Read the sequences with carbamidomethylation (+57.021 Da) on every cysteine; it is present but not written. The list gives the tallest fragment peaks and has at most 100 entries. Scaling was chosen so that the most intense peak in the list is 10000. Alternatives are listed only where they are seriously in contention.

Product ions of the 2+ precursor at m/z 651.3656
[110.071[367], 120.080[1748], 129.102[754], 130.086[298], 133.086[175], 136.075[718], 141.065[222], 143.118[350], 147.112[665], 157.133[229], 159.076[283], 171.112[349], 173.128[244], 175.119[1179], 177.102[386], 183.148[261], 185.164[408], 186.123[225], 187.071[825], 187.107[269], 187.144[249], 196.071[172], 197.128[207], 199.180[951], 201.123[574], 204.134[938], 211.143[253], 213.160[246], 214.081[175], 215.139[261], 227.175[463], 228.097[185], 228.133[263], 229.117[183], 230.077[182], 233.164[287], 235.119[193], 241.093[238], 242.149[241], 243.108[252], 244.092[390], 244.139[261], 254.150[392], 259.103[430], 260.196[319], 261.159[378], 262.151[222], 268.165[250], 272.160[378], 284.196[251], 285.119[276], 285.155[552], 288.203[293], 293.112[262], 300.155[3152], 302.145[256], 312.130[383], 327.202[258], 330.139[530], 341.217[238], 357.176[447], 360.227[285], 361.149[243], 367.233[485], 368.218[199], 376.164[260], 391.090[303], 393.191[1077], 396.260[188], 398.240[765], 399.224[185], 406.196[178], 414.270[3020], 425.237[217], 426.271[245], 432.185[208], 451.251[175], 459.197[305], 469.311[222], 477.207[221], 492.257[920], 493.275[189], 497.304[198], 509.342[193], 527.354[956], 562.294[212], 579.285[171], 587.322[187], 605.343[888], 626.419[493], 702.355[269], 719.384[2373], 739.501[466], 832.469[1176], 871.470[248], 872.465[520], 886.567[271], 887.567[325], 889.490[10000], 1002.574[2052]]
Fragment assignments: 143.118 = internal-IG-CO, 159.076 = a2, 171.112 = internal-IG, 175.119 = y1, 185.164 = internal-LV-CO, 187.071 = b2, 199.180 = internal-LI-CO, 201.123 = internal-DL-CO, 213.160 = internal-LV, 227.175 = internal-LI, 228.133 = internal-LN, 229.117 = internal-DL, 244.139 = y2-H2O, 262.151 = y2, 272.160 = a3, 284.196 = internal-LIG, 285.155 = internal-GLN, 300.155 = b3, 327.202 = internal-NLV, 341.217 = internal-LNL, 376.164 = y3-NH3, 393.191 = y3, 398.240 = internal-IGLN, 399.224 = internal-DLIG, 492.257 = y4, 493.275 = y9-NH3^2, 605.343 = y5, 702.355 = y6-NH3, 719.384 = y6, 832.469 = y7, 872.465 = y8-NH3, 889.490 = y8, 1002.574 = y9
Proposed peptide: ADLIGLNLVMSR
Match probability: 0.99
Modifications: none
Monoisotopic mass: 1300.7173 Da
Mass error: -0.5 ppm
Share of listed intensity explained: 56%
Cleavages seen: 10 of 11
Taxon: Homo sapiens
Observed mass: 1300.717 Da
Order not fixed by the main ion series: A1-D2

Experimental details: Sample: Homo sapiens. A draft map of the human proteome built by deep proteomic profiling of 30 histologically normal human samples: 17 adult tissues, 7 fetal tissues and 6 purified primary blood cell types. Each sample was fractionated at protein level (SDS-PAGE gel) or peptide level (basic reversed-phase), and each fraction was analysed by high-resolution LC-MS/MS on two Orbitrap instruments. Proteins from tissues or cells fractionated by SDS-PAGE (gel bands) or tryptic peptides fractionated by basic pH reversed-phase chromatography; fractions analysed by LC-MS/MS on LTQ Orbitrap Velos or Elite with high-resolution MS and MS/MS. Conditions of this sample: clinical group: histologically normal; time: adult; material: B cells; extract: basic reversed-phase peptide fractionation; method: basic reversed-phase fractionation, LTQ Orbitrap Elite; fraction: 04. Note that fragmentation was by HCD.